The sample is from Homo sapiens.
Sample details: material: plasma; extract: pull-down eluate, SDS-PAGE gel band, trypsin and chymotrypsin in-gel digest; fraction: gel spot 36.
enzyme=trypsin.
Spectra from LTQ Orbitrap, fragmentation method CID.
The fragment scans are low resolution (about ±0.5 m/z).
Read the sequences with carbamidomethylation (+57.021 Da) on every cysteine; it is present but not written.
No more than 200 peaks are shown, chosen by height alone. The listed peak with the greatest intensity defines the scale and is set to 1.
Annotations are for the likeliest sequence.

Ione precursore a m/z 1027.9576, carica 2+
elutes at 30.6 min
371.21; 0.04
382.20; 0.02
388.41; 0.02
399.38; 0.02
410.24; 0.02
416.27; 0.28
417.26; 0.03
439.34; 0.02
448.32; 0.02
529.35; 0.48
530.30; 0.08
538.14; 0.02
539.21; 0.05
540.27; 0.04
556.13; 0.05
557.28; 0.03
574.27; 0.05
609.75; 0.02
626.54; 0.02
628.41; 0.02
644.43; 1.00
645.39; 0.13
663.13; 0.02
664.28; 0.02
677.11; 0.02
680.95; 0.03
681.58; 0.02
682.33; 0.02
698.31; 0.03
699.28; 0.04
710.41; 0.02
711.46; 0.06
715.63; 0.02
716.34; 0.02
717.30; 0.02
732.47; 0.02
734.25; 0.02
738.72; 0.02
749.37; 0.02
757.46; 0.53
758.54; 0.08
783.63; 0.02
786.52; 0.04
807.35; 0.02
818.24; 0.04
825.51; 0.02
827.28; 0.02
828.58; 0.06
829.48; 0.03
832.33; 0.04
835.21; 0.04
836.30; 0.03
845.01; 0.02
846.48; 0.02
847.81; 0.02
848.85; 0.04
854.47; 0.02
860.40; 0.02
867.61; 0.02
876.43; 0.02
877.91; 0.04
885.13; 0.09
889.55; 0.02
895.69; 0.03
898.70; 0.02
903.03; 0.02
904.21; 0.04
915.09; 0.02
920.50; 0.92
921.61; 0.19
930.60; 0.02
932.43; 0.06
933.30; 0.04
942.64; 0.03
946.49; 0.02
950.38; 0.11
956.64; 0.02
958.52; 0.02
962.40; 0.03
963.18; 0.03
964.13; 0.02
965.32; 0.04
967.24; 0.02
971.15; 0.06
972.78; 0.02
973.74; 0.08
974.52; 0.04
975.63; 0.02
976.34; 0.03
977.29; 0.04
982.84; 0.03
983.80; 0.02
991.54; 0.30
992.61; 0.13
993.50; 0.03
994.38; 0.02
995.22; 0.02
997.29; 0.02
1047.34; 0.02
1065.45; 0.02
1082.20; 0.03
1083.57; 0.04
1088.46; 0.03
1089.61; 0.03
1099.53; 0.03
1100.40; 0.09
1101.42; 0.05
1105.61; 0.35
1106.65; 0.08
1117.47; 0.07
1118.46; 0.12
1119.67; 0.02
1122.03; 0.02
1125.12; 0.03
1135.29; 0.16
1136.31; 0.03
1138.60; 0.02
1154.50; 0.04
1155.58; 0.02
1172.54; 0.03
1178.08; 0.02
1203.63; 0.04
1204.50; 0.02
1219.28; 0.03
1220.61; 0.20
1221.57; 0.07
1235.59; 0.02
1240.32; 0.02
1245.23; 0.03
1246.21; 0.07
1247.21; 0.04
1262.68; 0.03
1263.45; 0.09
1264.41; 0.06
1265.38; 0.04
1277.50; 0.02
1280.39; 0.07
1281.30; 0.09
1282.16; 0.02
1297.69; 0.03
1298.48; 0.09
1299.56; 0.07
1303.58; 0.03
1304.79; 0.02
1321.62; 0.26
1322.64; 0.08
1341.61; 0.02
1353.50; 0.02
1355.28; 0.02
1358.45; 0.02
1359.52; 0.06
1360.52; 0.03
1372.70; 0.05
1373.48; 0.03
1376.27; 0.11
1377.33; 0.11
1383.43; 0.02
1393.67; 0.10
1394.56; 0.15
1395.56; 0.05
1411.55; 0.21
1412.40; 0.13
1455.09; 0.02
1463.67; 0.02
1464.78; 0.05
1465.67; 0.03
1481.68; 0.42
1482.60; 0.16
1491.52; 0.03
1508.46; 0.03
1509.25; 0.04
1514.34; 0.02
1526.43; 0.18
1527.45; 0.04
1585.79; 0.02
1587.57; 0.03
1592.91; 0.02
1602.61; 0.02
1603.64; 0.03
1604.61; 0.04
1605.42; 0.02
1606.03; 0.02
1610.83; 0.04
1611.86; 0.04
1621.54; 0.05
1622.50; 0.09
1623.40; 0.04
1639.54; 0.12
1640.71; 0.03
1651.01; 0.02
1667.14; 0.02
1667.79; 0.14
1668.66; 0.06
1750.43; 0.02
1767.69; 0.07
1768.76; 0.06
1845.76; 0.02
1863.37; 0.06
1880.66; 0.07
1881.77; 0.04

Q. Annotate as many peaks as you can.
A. 416.27 y3 +QLR, 529.35 y4 +I, 644.43 y5 +D, 757.46 y6 +I, 920.50 y7 +Y, 991.54 y8 +A, 1105.61 y9 +N, 1220.61 y10 +D, 1321.62 y11 +T, 1481.68 y12 +C, 1610.83 y13 +E, 1667.79 y14 +G, 885.13 y15 2+ +T, 574.27 b6, 835.21 b8 +CT, 950.38 b9 +D, 1135.29 b11 +NA, 1298.48 b12 +Y, 1411.55 b13 +I, 1526.43 b14 +D, 1639.54 b15 +I, 1767.69 b16 +Q, 1203.63 y10-NH3, 1463.67 y12-H2O, 371.21 b4-NH3, 556.13 b6-H2O, 818.24 b8-NH3, 1117.47 b11-H2O, 1118.46 b11-NH3, 1280.39 b12-H2O, 1393.67 b13-H2O, 1394.56 b13-NH3, 1508.46 b14-H2O, 1621.54 b15-H2O, 530.30 y4 13C, 645.39 y5 13C, 758.54 y6 13C, 921.61 y7 13C, 992.61 y8 13C, 1106.65 y9 13C, 1136.31 b11 13C, 1204.50 y10-NH3 13C, 1221.57 y10 13C, 1299.56 b12 13C, 1322.64 y11 13C, 1395.56 b13-NH3 13C, 1412.40 b13 13C, 1482.60 y12 13C, 1527.45 b14 13C, 1611.86 y13 13C, 1640.71 b15 13C, 1668.66 y14 13C

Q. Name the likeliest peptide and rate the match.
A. NGDTGECTDNAYIDIQLR
P(correct): 99%

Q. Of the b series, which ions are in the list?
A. b6, b8, b9, b11, b12, b13, b14, b15 and b16.